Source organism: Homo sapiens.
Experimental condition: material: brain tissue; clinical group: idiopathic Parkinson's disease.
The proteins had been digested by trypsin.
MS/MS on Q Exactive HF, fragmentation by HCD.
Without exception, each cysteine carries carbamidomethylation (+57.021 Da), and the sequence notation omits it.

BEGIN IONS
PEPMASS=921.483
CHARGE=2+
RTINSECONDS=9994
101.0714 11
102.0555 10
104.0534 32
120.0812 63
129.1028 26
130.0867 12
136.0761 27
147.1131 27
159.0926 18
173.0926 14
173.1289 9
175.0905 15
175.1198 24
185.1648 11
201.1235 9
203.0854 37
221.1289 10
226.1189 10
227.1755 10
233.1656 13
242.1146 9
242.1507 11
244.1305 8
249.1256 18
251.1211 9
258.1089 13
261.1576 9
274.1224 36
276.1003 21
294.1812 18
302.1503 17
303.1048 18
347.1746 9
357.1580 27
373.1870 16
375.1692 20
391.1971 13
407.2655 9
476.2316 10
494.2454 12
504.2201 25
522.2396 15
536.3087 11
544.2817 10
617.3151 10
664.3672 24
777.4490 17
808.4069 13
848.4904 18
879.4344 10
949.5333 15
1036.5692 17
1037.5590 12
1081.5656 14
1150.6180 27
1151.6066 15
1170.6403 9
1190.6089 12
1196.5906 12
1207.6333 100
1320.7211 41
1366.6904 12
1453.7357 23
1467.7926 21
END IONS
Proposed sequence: MAATFIGNSTAIQELFK
Conf.: 0.99
Lower-ranked matches: none
Bonds covered: 15 of 16
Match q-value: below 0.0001
Precursor neutral mass: 1840.951 Da
Fragment annotation: {"imm(Q)": 101.0714, "imm(E)": 102.0555, "imm(M)": 104.0534, "imm(F)": 120.0812, "y1-H2O": 129.1028, "y1-NH3": 130.0867, "y1": 147.1131, "internal-AT": 173.0926, "a2": 175.0905, "b2": 203.0854, "internal-TF-CO": 221.1289, "internal-AAT-H2O": 226.1189, "internal-IQ": 242.1507, "internal-AAT": 244.1305, "internal-TF": 249.1256, "internal-QE": 258.1089, "b3": 274.1224, "y2": 294.1812, "a4": 347.1746, "b4-H2O": 357.1580, "b4": 375.1692, "internal-AATF": 391.1971, "y3": 407.2655, "a5": 494.2454, "b5": 522.2396, "y4": 536.3087, "b6-H2O": 617.3151, "y5": 664.3672, "y6": 777.4490, "y7": 848.4904, "y8": 949.5333, "y9": 1036.5692, "y10": 1150.6180, "y11-NH3": 1190.6089, "y11": 1207.6333, "y12": 1320.7211, "y13": 1467.7926}